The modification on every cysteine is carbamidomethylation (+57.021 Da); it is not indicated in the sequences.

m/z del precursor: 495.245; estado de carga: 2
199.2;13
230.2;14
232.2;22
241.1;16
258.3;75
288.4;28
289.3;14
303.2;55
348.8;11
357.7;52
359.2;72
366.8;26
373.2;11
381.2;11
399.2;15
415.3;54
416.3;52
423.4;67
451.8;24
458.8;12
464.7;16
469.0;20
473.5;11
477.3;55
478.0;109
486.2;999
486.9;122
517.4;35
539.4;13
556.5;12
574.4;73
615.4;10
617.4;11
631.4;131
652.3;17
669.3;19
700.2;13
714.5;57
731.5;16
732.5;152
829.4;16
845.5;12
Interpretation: CPTGGTLAGR
Confidence: high, 99%
Modifications: only the fixed ones | Formula: C39H68N14O14S | Calculated mass: 988.4760 Da | Cleavages seen: 6 of 9 | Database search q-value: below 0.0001 | Precursor neutral mass: 988.475 Da | Order taken from the database: T6-L7, G9-R10
Annotation: 232.2 y2, 303.2 y3, 517.4 y5, 631.4 y7, 732.5 y8, 366.8 y8++, 415.3 y9++, 258.3 b2, 359.2 b3, 714.5 y8-H2O, 357.7 y8-H2O++, 486.2 p-H2O++

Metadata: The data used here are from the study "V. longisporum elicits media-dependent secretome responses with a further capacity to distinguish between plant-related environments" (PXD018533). This one is from Verticillium longisporum. The study compares the secreted proteins (exoproteome) of the vascular plant pathogen Verticillium longisporum grown in different media, including non-plant media, pectin-rich simulated xylem medium and xylem sap extracted from Brassica napus. Pre-grown mycelium was shifted into each medium for four days, and supernatant proteins were analysed by gel-based label-free LC-MS/MS. Digest: trypsin. These are CID spectra acquired on LTQ Orbitrap Velos. MS2 resolution: low (0.5 m/z tolerance).